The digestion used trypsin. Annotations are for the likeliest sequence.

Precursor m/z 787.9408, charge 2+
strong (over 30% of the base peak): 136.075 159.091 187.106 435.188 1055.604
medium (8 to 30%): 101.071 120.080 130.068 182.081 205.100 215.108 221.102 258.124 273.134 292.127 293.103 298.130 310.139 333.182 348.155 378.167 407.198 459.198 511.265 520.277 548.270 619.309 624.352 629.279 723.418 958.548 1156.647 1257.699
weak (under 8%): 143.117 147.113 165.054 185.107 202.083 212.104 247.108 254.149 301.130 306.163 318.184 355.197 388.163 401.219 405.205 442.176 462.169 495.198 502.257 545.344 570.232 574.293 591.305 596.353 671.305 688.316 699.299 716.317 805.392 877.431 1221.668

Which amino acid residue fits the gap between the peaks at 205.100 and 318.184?
The spacing comes out at 113.084. That corresponds to leucine or isoleucine (L/I), residue mass 113.084.

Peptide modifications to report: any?
No.

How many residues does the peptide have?
Peptide length = 14 residues.

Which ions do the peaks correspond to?
m/z 147.113: y1
m/z 545.344: y4
m/z 958.548: y8
m/z 1055.604: y9
m/z 1156.647: y10
m/z 1257.699: y11
m/z 205.100: b2
m/z 318.184: b3
m/z 520.277: b5
m/z 401.219: b4-H2O
m/z 502.257: b5-H2O
m/z 511.265: PGLGW internal
m/z 624.352: PGLGWI internal
m/z 120.080: immonium F
m/z 159.091: immonium W

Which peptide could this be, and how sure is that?
1. FGLTTPGLGWIVWK	almost certain

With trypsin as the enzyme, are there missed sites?
None were missed.

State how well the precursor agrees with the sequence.
The m/z should be 787.9401 in theory, so the error is +0.9 ppm.

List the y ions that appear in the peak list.
y1, y4, y8, y9, y10 and y11.

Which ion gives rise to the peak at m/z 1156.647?
The ion at m/z 1156.647 is y10, corresponding to the last 10 residues (TPGLGWIVWK), charge 1+.